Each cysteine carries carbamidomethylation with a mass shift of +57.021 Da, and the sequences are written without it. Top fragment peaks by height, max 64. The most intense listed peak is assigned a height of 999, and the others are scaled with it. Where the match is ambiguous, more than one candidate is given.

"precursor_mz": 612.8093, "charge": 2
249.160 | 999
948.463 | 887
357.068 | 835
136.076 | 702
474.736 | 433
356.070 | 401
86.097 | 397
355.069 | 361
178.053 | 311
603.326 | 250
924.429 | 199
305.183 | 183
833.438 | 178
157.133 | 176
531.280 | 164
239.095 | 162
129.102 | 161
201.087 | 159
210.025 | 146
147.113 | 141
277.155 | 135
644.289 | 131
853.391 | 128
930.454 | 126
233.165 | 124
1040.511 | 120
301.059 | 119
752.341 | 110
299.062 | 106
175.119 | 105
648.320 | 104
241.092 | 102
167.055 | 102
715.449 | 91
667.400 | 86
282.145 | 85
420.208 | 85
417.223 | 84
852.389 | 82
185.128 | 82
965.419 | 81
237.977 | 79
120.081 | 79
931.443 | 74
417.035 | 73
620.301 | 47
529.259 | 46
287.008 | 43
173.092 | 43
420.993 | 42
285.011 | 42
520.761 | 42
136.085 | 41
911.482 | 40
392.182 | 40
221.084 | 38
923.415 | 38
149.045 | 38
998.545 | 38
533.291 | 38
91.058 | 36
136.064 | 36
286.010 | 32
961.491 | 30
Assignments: 86.097 -> imm(L/I); 129.102 -> y1-18; 136.076 -> imm(Y); 147.113 -> y1; 249.160 -> a2; 277.155 -> b2; 305.183 -> y3; 392.182 -> b3; 417.223 -> y8^2; 420.208 -> y4; 474.736 -> y9^2; 531.280 -> y10^2; 533.291 -> y5; 648.320 -> y6; 833.438 -> y8; 930.454 -> y9-18; 931.443 -> y9-17; 948.463 -> y9
Sequence: YIN[Deamidated]GKDIDGTK
Probability correct: 0.99
Share of listed intensity explained: 47%; Bond coverage: 8 of 10; Protein's organism: Pseudomonas aeruginosa; Neutral mass: 1223.604 Da

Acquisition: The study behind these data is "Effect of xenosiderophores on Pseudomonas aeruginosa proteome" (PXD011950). The specimen is from Pseudomonas aeruginosa PAO1. The study asks how Pseudomonas aeruginosa changes its proteome when it senses siderophores made by other microbes (xenosiderophores). PAO1 was grown under iron starvation with or without different xenosiderophores, and cell lysates were analysed by shotgun proteomics in biological triplicates. Conditions of this sample: strain: PAO1; material: cell lysate; medium: iron-starvation medium. Digest: trypsin. MS instrument: Q Exactive.